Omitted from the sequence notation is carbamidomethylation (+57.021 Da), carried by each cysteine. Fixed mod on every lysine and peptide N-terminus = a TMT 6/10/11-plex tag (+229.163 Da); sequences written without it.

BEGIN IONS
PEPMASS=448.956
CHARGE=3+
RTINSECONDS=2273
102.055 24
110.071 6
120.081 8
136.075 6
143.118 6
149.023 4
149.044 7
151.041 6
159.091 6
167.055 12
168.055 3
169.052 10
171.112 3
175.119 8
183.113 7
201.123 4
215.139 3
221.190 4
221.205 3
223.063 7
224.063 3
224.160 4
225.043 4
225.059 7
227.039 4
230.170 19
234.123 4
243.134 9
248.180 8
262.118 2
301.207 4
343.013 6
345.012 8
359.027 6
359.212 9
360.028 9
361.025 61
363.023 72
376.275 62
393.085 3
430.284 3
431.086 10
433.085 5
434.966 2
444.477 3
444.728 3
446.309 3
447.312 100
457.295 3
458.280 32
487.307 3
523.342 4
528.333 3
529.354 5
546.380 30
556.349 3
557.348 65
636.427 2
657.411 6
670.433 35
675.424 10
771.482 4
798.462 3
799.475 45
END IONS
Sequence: EVVLEVAK (confident, 99%)
Modifications: only the fixed ones
Molecular formula: C56[13C]8H111N11[15N]2O17
Calculated mass: 1343.8430 Da
Matched intensity: 57%
Backbone bonds with an ion: 7 of 7
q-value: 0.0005
Measured neutral mass: 1343.846 Da
Order not shown by the fragments: none
Peak assignments:
102.055 → imm(E)
143.118 → int(VA-CO)
171.112 → int(VA)
215.139 → int(LE-CO)
224.160 → y2++
230.170 → whole tag
243.134 → int(LE)
359.212 → b1
376.275 → y1
430.284 → a2
447.312 → y2
458.280 → b2
529.354 → a3
546.380 → y3
557.348 → b3
657.411 → y4-H2O
670.433 → b4
675.424 → y4
771.482 → y5-NH3
799.475 → b5

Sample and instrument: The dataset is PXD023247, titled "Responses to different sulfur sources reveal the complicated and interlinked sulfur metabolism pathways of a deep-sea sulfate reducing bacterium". This sample is of Oceanidesulfovibrio marinus origin. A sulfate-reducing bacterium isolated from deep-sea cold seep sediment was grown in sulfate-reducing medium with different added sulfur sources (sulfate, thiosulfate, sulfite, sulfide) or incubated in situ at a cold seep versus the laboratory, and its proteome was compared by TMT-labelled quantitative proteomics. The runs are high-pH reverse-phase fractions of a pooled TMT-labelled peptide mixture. Experimental condition: run type: fraction series; strain: CS1; material: cells. Proteins were proteolysed with trypsin. The instrument was Q Exactive Plus, and the fragmentation method was HCD.